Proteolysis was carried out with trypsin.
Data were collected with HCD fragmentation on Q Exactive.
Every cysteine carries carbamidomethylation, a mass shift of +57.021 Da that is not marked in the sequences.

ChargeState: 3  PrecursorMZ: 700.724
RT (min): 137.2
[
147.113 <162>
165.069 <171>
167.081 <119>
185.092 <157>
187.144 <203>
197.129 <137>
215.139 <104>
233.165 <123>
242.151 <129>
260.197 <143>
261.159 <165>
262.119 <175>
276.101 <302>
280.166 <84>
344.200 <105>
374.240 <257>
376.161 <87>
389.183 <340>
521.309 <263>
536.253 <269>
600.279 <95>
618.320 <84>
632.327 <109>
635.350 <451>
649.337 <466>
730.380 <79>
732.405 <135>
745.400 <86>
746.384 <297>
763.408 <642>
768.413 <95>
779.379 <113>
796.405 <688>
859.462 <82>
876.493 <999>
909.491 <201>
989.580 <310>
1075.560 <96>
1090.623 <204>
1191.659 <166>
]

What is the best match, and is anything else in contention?
M(ox)QLFLFLTTILQNFNLK, high, 99%

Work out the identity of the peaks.
876.49 [y7]; 796.41 [b6]; 763.41 [y6]; 649.34 [b5]; 635.35 [y5]; 389.18 [b3]; 989.58 [y8]; 276.10 [b2]; 746.38 [y6-NH3]; 536.25 [b4]; 521.31 [y4]; 374.24 [y3]; 1090.62 [y9]; 187.14 [internal LT-CO]; 909.49 [b7]; 262.12 [internal NF]; 261.16 [y4^2+]; 147.11 [y1]; 260.20 [y2]; 197.13 [internal LT-H2O]; 732.41 [b6-CH4SO]; 242.15 [internal QL]; 779.38 [b6-NH3]; 215.14 [internal LT]; 768.41 [a6]; 376.16 [internal NFN]; 618.32 [y5-NH3]; 859.46 [y7-NH3]